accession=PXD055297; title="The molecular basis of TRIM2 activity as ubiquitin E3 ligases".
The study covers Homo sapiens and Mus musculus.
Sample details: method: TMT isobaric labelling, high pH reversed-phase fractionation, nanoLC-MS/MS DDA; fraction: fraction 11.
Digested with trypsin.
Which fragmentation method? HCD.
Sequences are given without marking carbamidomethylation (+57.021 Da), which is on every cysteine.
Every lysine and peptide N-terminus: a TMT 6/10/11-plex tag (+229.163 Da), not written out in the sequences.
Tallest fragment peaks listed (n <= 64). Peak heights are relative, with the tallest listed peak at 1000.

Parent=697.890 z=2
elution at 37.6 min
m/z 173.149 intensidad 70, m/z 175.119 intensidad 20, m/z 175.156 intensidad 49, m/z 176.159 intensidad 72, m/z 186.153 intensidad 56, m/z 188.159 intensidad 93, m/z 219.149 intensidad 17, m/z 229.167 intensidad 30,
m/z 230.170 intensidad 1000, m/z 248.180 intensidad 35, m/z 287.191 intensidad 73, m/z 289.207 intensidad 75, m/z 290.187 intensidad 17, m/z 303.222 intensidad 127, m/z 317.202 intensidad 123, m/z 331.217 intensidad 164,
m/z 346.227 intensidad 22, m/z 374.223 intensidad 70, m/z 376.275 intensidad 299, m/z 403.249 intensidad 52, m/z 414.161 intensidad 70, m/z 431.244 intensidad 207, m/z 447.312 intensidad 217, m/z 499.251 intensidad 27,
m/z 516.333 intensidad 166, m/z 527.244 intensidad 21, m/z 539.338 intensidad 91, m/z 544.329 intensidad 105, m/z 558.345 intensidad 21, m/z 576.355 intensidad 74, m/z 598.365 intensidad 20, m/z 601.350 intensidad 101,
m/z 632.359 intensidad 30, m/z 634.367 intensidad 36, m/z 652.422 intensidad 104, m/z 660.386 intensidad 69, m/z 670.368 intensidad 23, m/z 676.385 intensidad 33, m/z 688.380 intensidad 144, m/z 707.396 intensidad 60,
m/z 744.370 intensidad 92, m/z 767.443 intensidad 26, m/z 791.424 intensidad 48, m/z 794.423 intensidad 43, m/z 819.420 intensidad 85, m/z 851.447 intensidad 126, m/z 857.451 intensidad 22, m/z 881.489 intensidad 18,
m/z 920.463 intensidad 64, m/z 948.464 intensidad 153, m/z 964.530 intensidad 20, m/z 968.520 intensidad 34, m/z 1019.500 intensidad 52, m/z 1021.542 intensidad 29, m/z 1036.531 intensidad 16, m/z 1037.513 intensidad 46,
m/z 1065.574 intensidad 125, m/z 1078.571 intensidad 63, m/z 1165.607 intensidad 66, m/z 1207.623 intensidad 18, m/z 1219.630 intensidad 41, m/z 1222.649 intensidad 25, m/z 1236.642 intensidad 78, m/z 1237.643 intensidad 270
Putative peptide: SGGIGSMEAK (firm)
PTMs: only the fixed ones | Cleavages seen: 9 of 9 | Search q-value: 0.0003 | Protein match: Phosphoribosylformylglycinamidine synthase (Pfas, Q5SUR0) | Organism: Mus musculus | Measured neutral mass: 1393.765 Da
Marked peaks: {"376.275": "y1", "447.312": "y2", "576.355": "y3", "707.396": "y4", "794.423": "y5", "851.447": "y6", "964.530": "y7", "1078.571": "y9", "317.202": "b1", "374.223": "b2", "431.244": "b3", "544.329": "b4", "601.350": "b5", "688.380": "b6", "819.420": "b7", "948.464": "b8", "1019.500": "b9", "558.345": "y3-H2O", "670.368": "b6-H2O", "289.207": "a1", "346.227": "a2", "403.249": "a3", "516.333": "a4", "660.386": "a6", "791.424": "a7", "920.463": "a8", "230.170": "whole tag"}